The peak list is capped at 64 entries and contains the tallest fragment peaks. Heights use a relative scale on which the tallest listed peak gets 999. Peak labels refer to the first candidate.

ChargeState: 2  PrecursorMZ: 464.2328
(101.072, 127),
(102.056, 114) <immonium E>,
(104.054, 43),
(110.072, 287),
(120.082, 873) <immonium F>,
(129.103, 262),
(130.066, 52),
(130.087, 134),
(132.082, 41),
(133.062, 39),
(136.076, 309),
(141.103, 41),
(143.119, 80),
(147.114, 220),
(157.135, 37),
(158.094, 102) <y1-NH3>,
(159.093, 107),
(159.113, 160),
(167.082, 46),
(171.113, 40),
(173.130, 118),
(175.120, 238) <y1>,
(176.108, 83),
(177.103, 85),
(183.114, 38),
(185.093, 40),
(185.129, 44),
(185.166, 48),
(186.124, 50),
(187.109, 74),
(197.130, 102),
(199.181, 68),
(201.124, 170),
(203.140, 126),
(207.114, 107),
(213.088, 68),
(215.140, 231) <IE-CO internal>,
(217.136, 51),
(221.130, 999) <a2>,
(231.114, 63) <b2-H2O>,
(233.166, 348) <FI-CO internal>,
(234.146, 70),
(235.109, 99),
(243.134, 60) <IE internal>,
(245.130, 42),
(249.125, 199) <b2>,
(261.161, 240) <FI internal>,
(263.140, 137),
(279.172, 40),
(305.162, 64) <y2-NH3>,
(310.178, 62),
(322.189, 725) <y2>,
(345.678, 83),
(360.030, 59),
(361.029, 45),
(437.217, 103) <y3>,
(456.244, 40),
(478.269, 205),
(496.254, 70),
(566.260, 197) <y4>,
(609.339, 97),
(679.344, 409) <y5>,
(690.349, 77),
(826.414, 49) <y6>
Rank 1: TFIEDFR
P(correct): 99%
Close rivals: none
Modifications: none
Precursor mass error: +1.4 ppm
Backbone bonds with an ion: 6 of 6
From protein: ER oxidoreductin (ERO1, A0A1D8PER8)
Position in protein: 510-516
Organism: Candida albicans

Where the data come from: The biological material was derived from Candida albicans. Recorded for this sample: material: isolated mitochondria; extract: FASP trypsin digest. Protease: trypsin. Fragmentation: HCD; instrument: LTQ Orbitrap Elite.